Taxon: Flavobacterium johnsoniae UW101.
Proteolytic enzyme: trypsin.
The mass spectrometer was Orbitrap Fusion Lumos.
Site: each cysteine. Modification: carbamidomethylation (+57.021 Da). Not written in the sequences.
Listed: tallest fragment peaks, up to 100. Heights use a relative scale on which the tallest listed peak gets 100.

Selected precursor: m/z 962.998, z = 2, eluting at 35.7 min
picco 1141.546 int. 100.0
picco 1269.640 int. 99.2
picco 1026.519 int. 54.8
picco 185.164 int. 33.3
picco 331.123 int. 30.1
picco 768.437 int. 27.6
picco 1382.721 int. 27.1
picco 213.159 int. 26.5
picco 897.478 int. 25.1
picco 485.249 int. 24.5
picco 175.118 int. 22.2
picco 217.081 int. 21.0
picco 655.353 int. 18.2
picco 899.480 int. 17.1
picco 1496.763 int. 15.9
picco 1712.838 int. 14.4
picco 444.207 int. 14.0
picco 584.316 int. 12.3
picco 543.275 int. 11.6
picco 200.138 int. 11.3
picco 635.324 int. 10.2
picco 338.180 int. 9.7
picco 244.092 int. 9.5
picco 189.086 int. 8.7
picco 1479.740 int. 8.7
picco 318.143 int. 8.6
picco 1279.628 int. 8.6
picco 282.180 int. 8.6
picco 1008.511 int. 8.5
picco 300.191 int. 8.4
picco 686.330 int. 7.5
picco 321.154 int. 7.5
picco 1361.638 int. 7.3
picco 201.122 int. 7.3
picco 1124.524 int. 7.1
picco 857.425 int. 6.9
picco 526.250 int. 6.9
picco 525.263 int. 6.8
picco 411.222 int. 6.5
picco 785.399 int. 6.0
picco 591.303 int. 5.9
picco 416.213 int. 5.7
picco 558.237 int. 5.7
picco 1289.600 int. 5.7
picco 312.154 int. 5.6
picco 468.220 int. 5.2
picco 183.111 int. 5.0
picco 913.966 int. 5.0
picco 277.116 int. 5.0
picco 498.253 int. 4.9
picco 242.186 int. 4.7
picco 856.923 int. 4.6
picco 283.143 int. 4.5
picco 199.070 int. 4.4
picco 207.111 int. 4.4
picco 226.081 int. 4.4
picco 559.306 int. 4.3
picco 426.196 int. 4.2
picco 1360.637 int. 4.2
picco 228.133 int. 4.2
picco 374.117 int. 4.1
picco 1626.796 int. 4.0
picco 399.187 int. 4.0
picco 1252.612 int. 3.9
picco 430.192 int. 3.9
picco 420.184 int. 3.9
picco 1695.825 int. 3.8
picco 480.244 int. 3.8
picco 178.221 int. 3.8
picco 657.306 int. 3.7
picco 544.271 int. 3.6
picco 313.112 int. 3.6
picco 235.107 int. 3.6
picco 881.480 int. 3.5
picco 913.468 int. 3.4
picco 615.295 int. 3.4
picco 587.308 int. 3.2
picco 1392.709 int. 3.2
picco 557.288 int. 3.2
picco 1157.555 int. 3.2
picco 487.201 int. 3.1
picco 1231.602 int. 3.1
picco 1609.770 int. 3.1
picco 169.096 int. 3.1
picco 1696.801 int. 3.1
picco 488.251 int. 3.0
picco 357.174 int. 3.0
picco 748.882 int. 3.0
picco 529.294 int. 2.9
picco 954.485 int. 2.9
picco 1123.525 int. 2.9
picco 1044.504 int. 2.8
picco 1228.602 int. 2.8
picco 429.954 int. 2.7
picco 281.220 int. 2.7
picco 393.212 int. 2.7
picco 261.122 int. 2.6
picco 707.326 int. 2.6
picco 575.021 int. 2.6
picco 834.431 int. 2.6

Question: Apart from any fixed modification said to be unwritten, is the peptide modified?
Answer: No reportable modification.

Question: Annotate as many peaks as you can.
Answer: y1 = 175.12, y2 = 338.18, y3 = 485.25, y4 = 584.32, y5 = 655.35, y6 = 768.44, y7 = 897.48, y8 = 1026.52, y9 = 1141.55, y10 = 1269.64, y10++ = 635.32, y11 = 1382.72, y12 = 1496.76, y12++ = 748.88, y14 = 1712.84, y14++ = 856.92, y15++ = 913.47, b2 = 213.16, b3 = 300.19, b5 = 543.28, b8 = 899.48, b10 = 1157.56, y2-NH3 = 321.15, y3-NH3 = 468.22, y8-H2O = 1008.51, y9-NH3 = 1124.52, y10-NH3 = 1252.61, y12-NH3 = 1479.74, y14-NH3 = 1695.83, b3-H2O = 282.18, b4-H2O = 411.22, b5-H2O = 525.26, b5-NH3 = 526.25, a2 = 185.16, parent-NH3++ = 954.49, internal LS-H2O = 183.11, internal SE-CO = 189.09, internal SE-H2O = 199.07, internal NI-CO = 200.14, internal LS = 201.12, internal SE = 217.08, internal EN-H2O = 226.08, internal NI = 228.13, internal IK = 242.19, internal EN = 244.09, internal SEN-H2O = 313.11, internal SEN = 331.12, internal ENI = 357.17, internal DEE = 374.12, internal LSEN = 444.21, internal DEEL = 487.20, y14++ M+1 = 857.43, y15++ M+1 = 913.97

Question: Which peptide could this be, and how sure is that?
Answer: VLSENIKDEELAVFYR (99%)

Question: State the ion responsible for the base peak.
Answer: Peak m/z 1141.546 -> y9: the last 9 residues (DEELAVFYR), charge 1+.

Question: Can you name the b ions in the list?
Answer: b2, b3, b5, b8 and b10.